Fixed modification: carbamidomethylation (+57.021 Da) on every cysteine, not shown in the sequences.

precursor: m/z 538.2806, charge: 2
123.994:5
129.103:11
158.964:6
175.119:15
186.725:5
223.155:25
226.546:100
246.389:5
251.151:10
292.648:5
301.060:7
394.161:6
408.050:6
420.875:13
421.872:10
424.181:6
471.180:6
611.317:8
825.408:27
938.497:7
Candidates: {"HIVDSSVYR": "probable, 85%", "HLVDSSVYR": "outside chance, 15%"}
Leucine and isoleucine cannot be told apart here.
Formula: C47H74N14O15
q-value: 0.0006
Observed mass: 1074.547 Da
Marked peaks, assuming the first: 175.119 y1 | 223.155 a2 | 251.151 b2 | 611.317 y5 | 825.408 y7 | 938.497 y8

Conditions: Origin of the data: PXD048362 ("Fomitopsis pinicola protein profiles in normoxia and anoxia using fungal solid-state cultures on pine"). Species: Fomitopsis pinicola. For digestion, trypsin was used. Instrument for these spectra: Orbitrap Exploris 480.